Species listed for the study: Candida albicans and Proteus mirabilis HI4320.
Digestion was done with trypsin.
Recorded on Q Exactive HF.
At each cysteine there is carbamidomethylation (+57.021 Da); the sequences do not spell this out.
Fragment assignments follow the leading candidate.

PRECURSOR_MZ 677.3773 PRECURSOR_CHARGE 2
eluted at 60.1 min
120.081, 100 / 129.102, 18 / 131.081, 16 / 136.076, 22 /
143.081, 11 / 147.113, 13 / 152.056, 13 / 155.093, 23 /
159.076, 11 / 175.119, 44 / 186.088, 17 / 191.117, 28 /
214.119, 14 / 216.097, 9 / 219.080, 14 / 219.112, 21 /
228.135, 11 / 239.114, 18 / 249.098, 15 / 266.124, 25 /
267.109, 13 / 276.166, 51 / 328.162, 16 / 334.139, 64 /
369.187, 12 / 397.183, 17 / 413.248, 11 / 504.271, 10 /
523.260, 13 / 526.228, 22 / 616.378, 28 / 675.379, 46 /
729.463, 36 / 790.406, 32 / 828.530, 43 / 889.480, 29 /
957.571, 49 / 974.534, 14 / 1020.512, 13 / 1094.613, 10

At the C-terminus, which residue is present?
Arginine, i.e. R.

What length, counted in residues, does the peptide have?
Residue count: 13.

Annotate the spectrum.
175.119 = y1 +R, 616.378 = y6, 729.463 = y7 +L, 828.530 = y8 +V, 957.571 = y9 +E, 159.076 = b2 +SA, 397.183 = b4 +TH, 526.228 = b5 +E, 131.081 = a2, 369.187 = a4, 228.135 = LGG internal

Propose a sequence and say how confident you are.
SATHEVLGGLTLR
Conf.: 99%
Probable second peptide in the scan: FADMVDGQTITR, 2+, precursor 677.33. Ions: 219.112 = b2, 276.166 = y2, 334.139 = b3, 675.379 = y6, 790.406 = y7, 889.480 = y8, 1020.512 = y9